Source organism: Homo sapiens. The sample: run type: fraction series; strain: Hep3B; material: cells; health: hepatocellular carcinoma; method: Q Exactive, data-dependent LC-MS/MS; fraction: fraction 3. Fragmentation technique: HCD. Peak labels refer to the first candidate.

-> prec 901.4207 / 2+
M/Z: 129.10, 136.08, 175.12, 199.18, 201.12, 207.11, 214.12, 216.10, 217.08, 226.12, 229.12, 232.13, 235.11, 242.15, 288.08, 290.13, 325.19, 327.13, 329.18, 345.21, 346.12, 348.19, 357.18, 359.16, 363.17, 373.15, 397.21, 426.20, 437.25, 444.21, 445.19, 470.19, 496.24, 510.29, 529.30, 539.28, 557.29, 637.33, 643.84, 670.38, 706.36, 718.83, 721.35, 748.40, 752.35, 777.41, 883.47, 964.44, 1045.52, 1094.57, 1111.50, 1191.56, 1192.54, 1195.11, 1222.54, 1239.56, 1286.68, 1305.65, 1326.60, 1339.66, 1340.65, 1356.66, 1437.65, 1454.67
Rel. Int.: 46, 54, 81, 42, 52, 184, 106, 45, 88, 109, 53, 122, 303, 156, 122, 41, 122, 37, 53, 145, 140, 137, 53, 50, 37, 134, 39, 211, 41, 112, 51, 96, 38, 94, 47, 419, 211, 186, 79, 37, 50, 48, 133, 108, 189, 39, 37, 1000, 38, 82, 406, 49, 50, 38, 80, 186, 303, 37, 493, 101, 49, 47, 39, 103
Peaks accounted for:
* 175.12 = y1
* 437.25 = y3
* 637.33 = y5
* 752.35 = y6
* 964.44 = y8
* 1111.50 = y9
* 1239.56 = y10
* 1326.60 = y11
* 1454.67 = y12
* 235.11 = b2
* 348.19 = b3
* 1222.54 = y10-NH3
* 718.83 = y12-H2O++
* 207.11 = a2
* 201.12 = EV-CO internal
* 216.10 = QS internal
* 229.12 = EV internal
* 242.15 = LQ internal
* 329.18 = LQS internal
* 363.17 = SQF internal
* 136.08 = immonium Y
Sequences that fit:
1) SFLQSQFPDDAEVYR | 0.99
Elemental formula: C81H116N20O27 | Calculated monoisotopic mass: 1800.8319 Da | Explained intensity: 49% | Bonds covered: 10 of 14 | Precursor neutral mass: 1800.827 Da | Order not fixed by the main ion series: S1-F2, P8-D9, A11-E12, V13-Y14